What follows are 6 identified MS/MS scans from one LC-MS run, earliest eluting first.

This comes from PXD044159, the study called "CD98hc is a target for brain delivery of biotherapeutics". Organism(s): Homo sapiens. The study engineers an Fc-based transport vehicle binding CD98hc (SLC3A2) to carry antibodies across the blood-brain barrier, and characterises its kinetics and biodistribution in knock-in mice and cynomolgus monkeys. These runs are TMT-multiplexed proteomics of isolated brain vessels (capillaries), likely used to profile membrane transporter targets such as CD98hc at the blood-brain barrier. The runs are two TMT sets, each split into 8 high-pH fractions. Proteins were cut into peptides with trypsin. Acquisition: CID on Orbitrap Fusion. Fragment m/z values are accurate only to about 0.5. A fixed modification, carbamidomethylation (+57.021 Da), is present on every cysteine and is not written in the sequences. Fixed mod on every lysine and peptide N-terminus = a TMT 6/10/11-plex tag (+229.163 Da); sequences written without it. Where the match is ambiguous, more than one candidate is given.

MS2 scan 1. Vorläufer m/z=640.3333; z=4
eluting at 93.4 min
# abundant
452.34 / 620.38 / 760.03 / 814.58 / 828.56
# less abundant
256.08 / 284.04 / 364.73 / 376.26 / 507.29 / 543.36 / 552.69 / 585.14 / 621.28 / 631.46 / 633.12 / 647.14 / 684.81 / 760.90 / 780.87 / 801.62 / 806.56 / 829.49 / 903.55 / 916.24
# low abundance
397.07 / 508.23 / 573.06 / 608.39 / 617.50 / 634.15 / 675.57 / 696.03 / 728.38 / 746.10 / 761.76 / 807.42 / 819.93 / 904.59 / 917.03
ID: NRLDCTQCLQHPWLMK - confident
Modified residues: only the fixed ones
Elemental formula: C105[13C]8H182N30[15N]2O29S3
Theoretical neutral mass: 2557.3122 Da
Precursor mass error: -3.2 ppm
Bond coverage: 8 of 15
From protein: Myosin light chain kinase, smooth muscle (MYLK, Q15746)
Location: 1706-1721
Neutral mass: 2557.304 Da
Peak annotations: b4++ at 364.73 | y1 at 376.26 | y5++ at 452.34 | y2 at 507.29 | y2 isotope at 508.23 | b11+++ at 552.69 | b12+++ or y7++ at 585.14 | y3 at 620.38 | y3 isotope at 621.28 | b13+++ at 647.14 | b14+++ at 684.81 | b9++ at 696.03 | b4 at 728.38 | b10++ at 760.03 | y4 at 806.56 | y4 isotope at 807.42 | b11++ at 828.56 | y5 at 903.55 | y5 isotope at 904.59 | y12++ at 916.24

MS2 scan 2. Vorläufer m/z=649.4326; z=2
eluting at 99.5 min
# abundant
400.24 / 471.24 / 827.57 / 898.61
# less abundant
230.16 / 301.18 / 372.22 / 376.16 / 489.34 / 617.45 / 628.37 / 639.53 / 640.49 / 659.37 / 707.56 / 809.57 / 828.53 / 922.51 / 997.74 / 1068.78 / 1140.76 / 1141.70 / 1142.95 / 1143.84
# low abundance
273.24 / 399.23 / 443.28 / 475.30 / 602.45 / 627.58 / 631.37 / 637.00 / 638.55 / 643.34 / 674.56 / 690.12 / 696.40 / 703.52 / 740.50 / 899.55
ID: AVAPAGILK - confident
Modified residues: only the fixed ones
Elemental formula: C55[13C]8H110N12[15N]2O14
Theoretical neutral mass: 1296.8535 Da
Precursor mass error: -2.2 ppm
Bond coverage: 7 of 8
From protein: KN motif and ankyrin repeat domain-containing protein 3 (KANK3, Q6NY19)
Location: 438-446
Neutral mass: 1296.851 Da
Peak annotations: a1 at 273.24 | b1 at 301.18 | a2 at 372.22 | y1 at 376.16 | b2 at 400.24 | a3 at 443.28 | b3 at 471.24 | y2 at 489.34 | y3 at 602.45 | b5 at 639.53 | p-H2O++ at 640.49 | y4 at 659.37 | b6 at 696.40 | b7 at 809.57 | y6 at 827.57 | y6 isotope at 828.53 | y7 at 898.61 | y7 isotope at 899.55 | b8 at 922.51 | y8 at 997.74

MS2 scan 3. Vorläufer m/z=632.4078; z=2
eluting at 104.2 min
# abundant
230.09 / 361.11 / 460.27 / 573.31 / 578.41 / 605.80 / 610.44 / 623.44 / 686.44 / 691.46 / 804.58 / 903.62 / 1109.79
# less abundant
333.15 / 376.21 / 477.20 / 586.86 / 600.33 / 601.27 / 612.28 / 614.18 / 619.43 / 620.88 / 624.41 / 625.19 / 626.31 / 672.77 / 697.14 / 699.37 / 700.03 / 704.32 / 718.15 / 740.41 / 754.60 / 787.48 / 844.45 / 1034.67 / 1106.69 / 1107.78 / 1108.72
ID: MVLITTK - fairly confident; alternatively MVIITTK - doubtful
Mass alone cannot separate the I and L versions.
Modified residues: only the fixed ones
Elemental formula: C52[13C]8H108N10[15N]2O14S
Theoretical neutral mass: 1262.8038 Da
Precursor mass error: -2.2 ppm
Bond coverage: 6 of 6
Neutral mass: 1262.801 Da
Peak annotations, assuming the first: a1 at 333.15 | b1 at 361.11 | y1 at 376.21 | b2 at 460.27 | y2 at 477.20 | b3 at 573.31 | y3 at 578.41 | p-H2O++ at 623.44 | b4 at 686.44 | y4 at 691.46 | b5 at 787.48 | y5 at 804.58 | y6 at 903.62

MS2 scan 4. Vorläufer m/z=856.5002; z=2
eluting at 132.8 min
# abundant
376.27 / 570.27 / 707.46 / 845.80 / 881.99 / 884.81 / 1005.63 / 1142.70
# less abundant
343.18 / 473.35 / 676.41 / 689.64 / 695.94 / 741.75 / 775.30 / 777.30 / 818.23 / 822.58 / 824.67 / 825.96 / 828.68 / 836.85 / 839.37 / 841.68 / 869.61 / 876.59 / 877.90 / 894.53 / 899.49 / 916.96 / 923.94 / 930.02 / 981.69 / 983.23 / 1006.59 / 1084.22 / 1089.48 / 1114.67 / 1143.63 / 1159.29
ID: LWFTLDHPPK - confident
Modified residues: only the fixed ones
Elemental formula: C78[13C]8H128N16[15N]2O18
Theoretical neutral mass: 1710.9863 Da
Precursor mass error: -0.3 ppm
Bond coverage: 8 of 9
From protein: NADH-cytochrome b5 reductase 1 (CYB5R1, Q9UHQ9)
Location: 239-248
Neutral mass: 1710.986 Da
Peak annotations: b1 at 343.18 | y1 at 376.27 | y2 at 473.35 | y3 at 570.27 | b3 at 676.41 | y4 at 707.46 | b4 at 777.30 | y5 at 822.58 | b6 at 1005.63 | b6 isotope at 1006.59 | b7 at 1142.70 | b7 isotope at 1143.63

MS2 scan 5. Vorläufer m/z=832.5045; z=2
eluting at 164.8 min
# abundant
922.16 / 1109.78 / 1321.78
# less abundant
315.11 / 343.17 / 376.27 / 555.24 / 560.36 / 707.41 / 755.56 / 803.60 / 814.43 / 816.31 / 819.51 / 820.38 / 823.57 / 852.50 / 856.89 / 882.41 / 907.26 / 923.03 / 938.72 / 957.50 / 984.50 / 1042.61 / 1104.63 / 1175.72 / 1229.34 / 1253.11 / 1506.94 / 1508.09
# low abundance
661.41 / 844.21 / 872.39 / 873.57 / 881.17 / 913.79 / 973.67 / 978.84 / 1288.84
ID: LPDTTSIFALK - confident
Modified residues: only the fixed ones
Elemental formula: C72[13C]8H132N14[15N]2O21
Theoretical neutral mass: 1662.9962 Da
Precursor mass error: -1.1 ppm
Bond coverage: 7 of 10
From protein: Cyclin-dependent kinase 16 (CDK16, Q00536)
Location: 456-466
Neutral mass: 1662.994 Da
Peak annotations: a1 at 315.11 | b1 at 343.17 | y1 at 376.27 | b3 at 555.24 | y3 at 560.36 | y10++ at 661.41 | y4 at 707.41 | y5-NH3 at 803.60 | y5 at 820.38 | p-H2O++ at 823.57 | b6 at 844.21 | b7 at 957.50 | b8 at 1104.63 | y8 at 1109.78 | b9 at 1175.72 | b10 at 1288.84 | y10 at 1321.78

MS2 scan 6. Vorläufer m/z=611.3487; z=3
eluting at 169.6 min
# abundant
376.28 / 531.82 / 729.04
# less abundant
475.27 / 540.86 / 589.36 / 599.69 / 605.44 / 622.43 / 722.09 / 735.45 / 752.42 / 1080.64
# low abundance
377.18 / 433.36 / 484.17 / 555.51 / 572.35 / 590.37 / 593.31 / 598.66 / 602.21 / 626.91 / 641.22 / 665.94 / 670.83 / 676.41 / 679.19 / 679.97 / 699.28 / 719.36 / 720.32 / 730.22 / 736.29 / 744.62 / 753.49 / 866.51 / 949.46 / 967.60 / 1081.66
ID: VENFFTLYNVK - confident
Modified residues: only the fixed ones
Elemental formula: C82[13C]8H136N16[15N]2O22
Theoretical neutral mass: 1831.0286 Da
Precursor mass error: -2.3 ppm
Bond coverage: 6 of 10
From protein: Trafficking protein particle complex subunit 10 (TRAPPC10, P48553)
Location: 1052-1062
Neutral mass: 1831.024 Da
Peak annotations: y1 at 376.28 | y1 isotope at 377.18 | y5++ at 433.36 | y2 or b6-H2O++ at 475.27 | b7-H2O++ at 531.82 | b7++ at 540.86 | y3 at 589.36 | y3 isotope at 590.37 | p-H2O+++ at 605.44 | b4 at 719.36 | b10++ at 729.04 | y4-NH3 at 735.45 | y4-NH3 isotope at 736.29 | y4 at 752.42 | y4 isotope at 753.49 | b5 at 866.51 | b6 at 967.60 | b7 at 1080.64 | b7 isotope at 1081.66